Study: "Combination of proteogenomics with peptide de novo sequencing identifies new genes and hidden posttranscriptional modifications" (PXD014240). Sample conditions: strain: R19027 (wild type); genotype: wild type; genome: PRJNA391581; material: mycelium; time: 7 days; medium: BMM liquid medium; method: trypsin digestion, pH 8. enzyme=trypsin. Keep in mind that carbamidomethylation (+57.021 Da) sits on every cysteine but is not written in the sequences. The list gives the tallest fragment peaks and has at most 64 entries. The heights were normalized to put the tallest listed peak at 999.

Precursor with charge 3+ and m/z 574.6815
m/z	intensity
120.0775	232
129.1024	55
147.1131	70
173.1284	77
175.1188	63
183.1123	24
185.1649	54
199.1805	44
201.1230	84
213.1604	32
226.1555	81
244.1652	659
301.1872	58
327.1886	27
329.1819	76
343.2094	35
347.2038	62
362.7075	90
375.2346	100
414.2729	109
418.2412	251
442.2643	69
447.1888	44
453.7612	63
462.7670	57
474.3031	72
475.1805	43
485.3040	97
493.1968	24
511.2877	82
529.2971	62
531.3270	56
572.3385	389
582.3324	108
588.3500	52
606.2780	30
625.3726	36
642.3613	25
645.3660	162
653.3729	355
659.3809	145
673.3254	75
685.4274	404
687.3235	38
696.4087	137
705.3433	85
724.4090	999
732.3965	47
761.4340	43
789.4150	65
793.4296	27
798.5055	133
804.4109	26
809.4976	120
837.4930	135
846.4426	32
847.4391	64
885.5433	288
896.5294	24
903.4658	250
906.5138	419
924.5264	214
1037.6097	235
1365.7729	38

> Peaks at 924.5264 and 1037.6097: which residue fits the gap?
The gap amounts to 113.0833; the matching residue is leucine or isoleucine (L/I) at residue mass 113.0841.

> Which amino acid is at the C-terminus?
It is lysine (K).

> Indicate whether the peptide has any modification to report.
No modification to report.

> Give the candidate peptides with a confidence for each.
1. SVRPAAAAISLISAGIPK (confidence 99%)

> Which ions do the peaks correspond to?
147.11: y1
244.17: y2
414.27: y4
485.30: y5
572.34: y6
685.43: y7
798.51: y8
885.54: y9
343.21: b3
582.33: b6
653.37: b7
327.19: b7(2+)
724.41: b8
362.71: b8(2+)
837.49: b9
924.53: b10
462.77: b10(2+)
1037.61: b11
1365.77: b15
129.10: y1-H2O
226.16: y2-H2O
809.50: y17-NH3(2+)
906.51: b10-H2O
453.76: b10-H2O(2+)
625.37: a7
896.53: a10
173.13: internal IS-CO
183.11: internal IS-H2O
201.12: internal IS
329.18: internal ISAG
Looks chimeric with: ETDFLVIGGGSGGIATAR (3+), giving y1 175.12, y3 347.20, y4 418.24, y5 531.33, y6 588.35, b5 606.28, y7 645.37, b6 705.34, y8 732.40, y9 789.42, y10 846.44, y11 903.47